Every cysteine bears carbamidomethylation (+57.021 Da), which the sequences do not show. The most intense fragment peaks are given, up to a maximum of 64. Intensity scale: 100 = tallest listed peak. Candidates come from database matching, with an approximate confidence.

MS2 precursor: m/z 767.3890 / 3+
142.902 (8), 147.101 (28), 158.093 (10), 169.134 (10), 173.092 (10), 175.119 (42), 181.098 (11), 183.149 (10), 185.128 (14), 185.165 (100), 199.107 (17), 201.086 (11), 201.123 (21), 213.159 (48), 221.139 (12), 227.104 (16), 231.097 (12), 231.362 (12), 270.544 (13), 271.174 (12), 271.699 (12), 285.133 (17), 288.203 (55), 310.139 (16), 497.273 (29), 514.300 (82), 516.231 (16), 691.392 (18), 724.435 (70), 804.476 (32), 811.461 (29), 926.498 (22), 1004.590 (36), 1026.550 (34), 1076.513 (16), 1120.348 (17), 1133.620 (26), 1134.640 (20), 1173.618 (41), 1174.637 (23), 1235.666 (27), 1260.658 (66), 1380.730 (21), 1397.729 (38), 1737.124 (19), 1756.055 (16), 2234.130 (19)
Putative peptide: VLAEDDLFHSFTNSPIPEIR
Match probability: 0.99
Close rivals: none found
PTMs: none; Molecular formula: C104H158N26O33; Theoretical neutral mass: 2299.1485 Da; Intensity explained: 60%; Order not fixed by the main ion series: V1-L2, A3-F8, T12-N13, P15-I16, P17-E18
Fragment annotation: 158.093 y1-NH3+, 173.092 internal AE-CO, 175.119 y1+, 185.128 internal LA, 185.165 a2+, 199.107 internal PE-CO, 201.086 internal AE, 213.159 b2+, 227.104 internal PE, 271.174 y2-NH3+, 285.133 internal FH, 288.203 y2+, 497.273 y4-NH3+, 514.300 y4+, 724.435 y6+, 811.461 y7+, 1026.550 y9+, 1173.618 y10+, 1260.658 y11+, 1397.729 y12+

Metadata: This one is from Madurella mycetomatis. Conditions of this sample: strain: MM55; material: mycelia; treatment: iron limitation; time: 7 days; medium: iron-deplete yeast nitrogen base with glucose and glutamine, pH 6.5; extract: SDS lysate, FASP tryptic digest. The protein sample was treated with trypsin for digestion. Instrument and fragmentation method: Q Exactive, HCD.